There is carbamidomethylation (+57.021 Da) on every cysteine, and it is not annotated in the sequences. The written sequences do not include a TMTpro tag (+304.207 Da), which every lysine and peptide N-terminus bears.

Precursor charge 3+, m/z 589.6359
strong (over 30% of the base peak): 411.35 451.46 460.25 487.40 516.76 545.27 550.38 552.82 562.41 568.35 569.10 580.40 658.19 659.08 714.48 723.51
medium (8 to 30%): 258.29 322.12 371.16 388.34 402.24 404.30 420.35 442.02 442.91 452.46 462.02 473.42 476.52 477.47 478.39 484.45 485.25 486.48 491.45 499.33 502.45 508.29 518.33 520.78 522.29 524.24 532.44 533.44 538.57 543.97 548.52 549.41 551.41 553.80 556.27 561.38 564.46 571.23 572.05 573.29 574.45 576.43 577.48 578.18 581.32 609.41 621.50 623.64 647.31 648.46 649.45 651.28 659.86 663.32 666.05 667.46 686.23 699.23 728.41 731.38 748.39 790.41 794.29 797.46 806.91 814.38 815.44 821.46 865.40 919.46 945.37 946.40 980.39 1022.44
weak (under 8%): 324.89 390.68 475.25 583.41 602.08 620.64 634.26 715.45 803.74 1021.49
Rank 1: IMHTDAMIIDM[Oxidation]R (very strong, 99%)
Formula: C68[13C]7H128N18[15N]2O22S3; Calculated mass: 1765.8850 Da; Precursor mass error: +0.5 ppm; Intensity explained: 19%; Cleavages seen: 8 of 11; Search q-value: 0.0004; Organism: Homo sapiens
Explained peaks:
- y2, 322.12
- b6^2, 487.40
- b2, 549.41
- y4, 550.38
- b7^2, 552.82
- b8^2, 609.41
- y5, 663.32
- b9^2, 666.05
- b10-H2O^2, 714.48
- b10^2, 723.51
- y7, 865.40
- y8, 980.39

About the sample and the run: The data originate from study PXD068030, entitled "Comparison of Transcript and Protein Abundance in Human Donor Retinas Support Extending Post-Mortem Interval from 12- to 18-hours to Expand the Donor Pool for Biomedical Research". Source species: Homo sapiens. Experimental condition: material: retina (macular punch inferior to fovea); mixed in multiplex: post-mortem interval 12 h and 18 h, 7 donors; fraction: high pH fraction 23% acetonitrile. Protein digestion was performed with trypsin. MS instrument: Orbitrap Eclipse | fragmentation: CID. Fragment m/z values are accurate only to about 0.5.